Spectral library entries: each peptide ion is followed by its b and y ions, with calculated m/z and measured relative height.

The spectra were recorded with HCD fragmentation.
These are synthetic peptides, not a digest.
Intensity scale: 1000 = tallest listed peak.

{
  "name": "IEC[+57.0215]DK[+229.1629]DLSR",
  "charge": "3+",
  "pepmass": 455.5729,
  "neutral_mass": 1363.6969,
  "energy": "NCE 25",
  "mzs": [175.12, 243.13, 262.15, 375.24, 403.16, 424.26, 481.78, 490.26, 561.79, 626.31],
  "intensities": [20, 150, 30, 50, 10, 70, 150, 50, 1000, 660],
  "label": ["y1", "b2", "y2", "y3", "b3", "y5²⁺", "y6²⁺", "y4", "y7²⁺", "y8²⁺"]
}

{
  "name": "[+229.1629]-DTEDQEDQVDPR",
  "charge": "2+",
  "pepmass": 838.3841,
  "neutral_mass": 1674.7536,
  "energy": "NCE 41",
  "mzs": [175.12, 272.17, 345.20, 446.24, 575.29, 614.33, 690.31, 818.37, 947.42, 1062.44, 1190.50, 1404.60],
  "intensities": [210, 1000, 70, 30, 50, 10, 150, 40, 20, 60, 20, 30],
  "label": ["y1", "y2", "b1", "b2", "b3", "y5", "b4", "b5", "b6", "b7", "b8", "b10"]
}

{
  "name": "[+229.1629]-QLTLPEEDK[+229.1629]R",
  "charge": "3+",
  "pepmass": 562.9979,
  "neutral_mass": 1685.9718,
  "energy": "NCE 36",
  "mzs": [175.12, 266.69, 324.21, 358.23, 388.73, 471.31, 501.77, 532.38, 558.32, 572.36, 608.84, 647.40, 665.38, 685.44, 756.94, 776.45, 905.49, 911.54, 1002.54, 1040.58, 1115.63, 1155.61, 1216.67, 1329.76],
  "intensities": [130, 1000, 120, 190, 190, 140, 140, 90, 40, 310, 70, 20, 170, 280, 110, 20, 20, 80, 200, 20, 40, 190, 50, 40],
  "label": ["y1", "y2²⁺", "y3²⁺", "b1", "y4²⁺", "b2", "y6²⁺", "y2", "y7²⁺", "b3", "y8²⁺", "y3", "y9²⁺", "b4", "b9²⁺", "y4", "y5", "b6", "y6", "b7", "y7", "b8", "y8", "y9"]
}